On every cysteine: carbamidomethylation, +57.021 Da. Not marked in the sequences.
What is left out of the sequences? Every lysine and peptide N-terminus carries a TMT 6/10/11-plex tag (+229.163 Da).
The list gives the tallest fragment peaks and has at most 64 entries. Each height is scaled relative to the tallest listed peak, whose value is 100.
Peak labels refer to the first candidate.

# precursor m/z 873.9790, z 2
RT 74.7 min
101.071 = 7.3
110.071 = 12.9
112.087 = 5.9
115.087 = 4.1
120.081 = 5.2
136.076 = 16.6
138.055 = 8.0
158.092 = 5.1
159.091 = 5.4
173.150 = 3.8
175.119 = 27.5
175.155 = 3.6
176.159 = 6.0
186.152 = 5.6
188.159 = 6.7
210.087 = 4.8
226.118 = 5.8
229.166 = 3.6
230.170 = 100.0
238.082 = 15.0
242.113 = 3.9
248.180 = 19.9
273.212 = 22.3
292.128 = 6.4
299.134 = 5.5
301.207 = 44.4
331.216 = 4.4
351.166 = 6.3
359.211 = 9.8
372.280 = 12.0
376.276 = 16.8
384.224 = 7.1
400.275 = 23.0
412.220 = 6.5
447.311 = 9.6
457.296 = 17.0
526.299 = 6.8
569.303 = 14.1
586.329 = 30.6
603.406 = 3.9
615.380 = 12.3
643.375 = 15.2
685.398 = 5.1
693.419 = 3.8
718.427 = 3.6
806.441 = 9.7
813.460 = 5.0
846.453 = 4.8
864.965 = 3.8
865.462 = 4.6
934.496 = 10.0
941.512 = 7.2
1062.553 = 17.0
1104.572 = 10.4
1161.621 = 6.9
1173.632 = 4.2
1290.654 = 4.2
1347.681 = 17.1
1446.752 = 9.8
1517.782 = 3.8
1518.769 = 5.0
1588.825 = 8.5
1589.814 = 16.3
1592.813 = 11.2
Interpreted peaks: y1 +R (175.119) | y6 (586.329) | y7 +V (685.398) | y8 +Q (813.460) | y9 +Q (941.512) | y10 +Y (1104.572) | y11 +W (1290.654) | y12 +G (1347.681) | y13 +V (1446.752) | b1 +A (301.207) | b2 +V (400.275) | b3 +G (457.296) | b4 +W (643.375) | b5 +Y (806.441) | b6 +Q (934.496) | b7 +Q (1062.553) | b8 +V (1161.621) | y1-NH3 (158.092) | y6-NH3 (569.303) | a1 (273.212) | a2 (372.280) | a4 (615.380) | p-H2O 2+ (864.965) | p-NH3 2+ (865.462) | internal PGS (242.113) | internal YQ (292.128) | internal PGSG (299.134) | internal PGSGL (412.220) | imm. Q (101.071) | imm. R-NH3 (112.087) | imm. Y (136.076) | imm. W (159.091) | whole tag (230.170)
Likeliest peptide: AVGWYQQVPGSGLR (prob. 99%)
Modified residues: only the fixed ones | Molecular formula: C77[13C]4H124N21[15N]O21 | Error: +1.1 ppm | Explained intensity: 68% | Backbone bonds with an ion: 9 of 13 | Specificity: one end was not made by the enzyme | Residues the ladder does not order: P9-L13

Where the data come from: Origin (species): Bos taurus. The study asks how the plasma proteome of dairy cows changes during the transition from late pregnancy to early lactation, and whether it differs between over-conditioned (high body condition score) and normal cows. Plasma from 5 cows per group at days -49, +7 and +21 relative to calving was measured by TMT 10plex quantitative proteomics, with a pooled internal standard in each plex. The sample: strain: Holstein; material: blood plasma. Enzyme: trypsin. Measured on Q Exactive Plus.